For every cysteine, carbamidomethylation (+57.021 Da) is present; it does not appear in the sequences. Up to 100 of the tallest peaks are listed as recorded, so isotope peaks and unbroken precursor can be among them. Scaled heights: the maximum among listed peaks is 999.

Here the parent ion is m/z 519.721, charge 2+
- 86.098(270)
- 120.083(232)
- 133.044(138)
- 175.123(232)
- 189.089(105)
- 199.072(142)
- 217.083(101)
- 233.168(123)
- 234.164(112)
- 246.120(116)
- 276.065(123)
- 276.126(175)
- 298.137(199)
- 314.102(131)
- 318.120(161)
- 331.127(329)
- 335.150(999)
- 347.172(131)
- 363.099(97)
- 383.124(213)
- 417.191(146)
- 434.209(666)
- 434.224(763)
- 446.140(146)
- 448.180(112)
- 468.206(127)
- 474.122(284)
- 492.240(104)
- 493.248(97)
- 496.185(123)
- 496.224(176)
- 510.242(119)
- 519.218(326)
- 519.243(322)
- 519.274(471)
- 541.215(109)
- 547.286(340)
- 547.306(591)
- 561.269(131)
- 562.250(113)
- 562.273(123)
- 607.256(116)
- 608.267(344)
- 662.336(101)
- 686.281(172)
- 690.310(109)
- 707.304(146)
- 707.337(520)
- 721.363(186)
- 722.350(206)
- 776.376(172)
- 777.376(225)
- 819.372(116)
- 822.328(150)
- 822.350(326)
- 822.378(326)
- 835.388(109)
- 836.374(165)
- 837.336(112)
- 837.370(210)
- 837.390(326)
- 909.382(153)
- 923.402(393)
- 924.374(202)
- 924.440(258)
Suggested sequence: ESDCLVCR, confident
Molecular formula: C39H67N13O16S2
Calculated mass: 1037.4270 Da
Backbone bonds with an ion: 7 of 7
Organism: Homo sapiens
Order not fixed by the main ion series: none
What each peak is: Imm-L/I 86.10 | Imm-C(cam) 133.04 | y1+ 175.12 | a2+ 189.09 | b2-H2O+ 199.07 | b2+ 217.08 | b3-H2O+ 314.10 | y2-NH3+ 318.12 | y2+ 335.15 | int SDC 363.10 | y3-NH3+ 417.19 | y3+ 434.22 | b4-H2O+ 474.12 | y4+ 547.31 | b6-H2O+ 686.28 | y5-NH3+ 690.31 | y5+ 707.34 | y6+ 822.35 | y7+ 909.38

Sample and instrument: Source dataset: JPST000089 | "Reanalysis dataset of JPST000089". The sample comes from Homo sapiens. Fibroblast protein digest analysed without prefractionation on a 2 m monolithic silica C18 capillary column, TripleTOF 5600; searched with ProteinPilot, X!Tandem and Comet against UniProt/Swiss-Prot human, 1% FDR by target-decoy. Digestion was done with trypsin. Mass spectrometer: TripleTOF 5600.